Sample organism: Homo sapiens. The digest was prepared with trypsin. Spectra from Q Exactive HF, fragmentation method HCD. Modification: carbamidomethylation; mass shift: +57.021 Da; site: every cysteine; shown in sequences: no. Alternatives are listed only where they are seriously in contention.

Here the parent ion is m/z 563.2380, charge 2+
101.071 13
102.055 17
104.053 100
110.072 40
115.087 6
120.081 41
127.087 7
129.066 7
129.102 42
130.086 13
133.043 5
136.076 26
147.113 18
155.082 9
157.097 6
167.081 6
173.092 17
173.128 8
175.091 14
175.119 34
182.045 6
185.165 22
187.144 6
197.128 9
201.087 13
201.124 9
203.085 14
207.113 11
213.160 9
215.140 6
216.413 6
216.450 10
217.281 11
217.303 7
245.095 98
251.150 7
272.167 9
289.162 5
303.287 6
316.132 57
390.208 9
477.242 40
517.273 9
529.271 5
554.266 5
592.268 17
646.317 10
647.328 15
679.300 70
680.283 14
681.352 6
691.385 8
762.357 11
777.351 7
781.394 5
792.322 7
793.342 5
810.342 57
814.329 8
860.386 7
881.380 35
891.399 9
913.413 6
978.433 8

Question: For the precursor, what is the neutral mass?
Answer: The value is 1124.461 Da, the product of (m/z − 1.00728) and 2.

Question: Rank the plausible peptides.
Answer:
  (ac)-AMAMSDSGASR (0.99)

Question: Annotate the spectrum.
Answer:
104.053,Imm-M
245.095,b2
679.300,y7
810.342,y8
316.132,b3
477.242,y5
881.380,y9
175.119,y1
592.268,y6
175.091,MA-CO internal
203.085,MA internal
101.071,GA-CO internal
390.208,y4
129.066,GA internal

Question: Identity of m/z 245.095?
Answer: Peak at m/z 245.095, assigned b2: the first 2 residues (AM), charge 1+.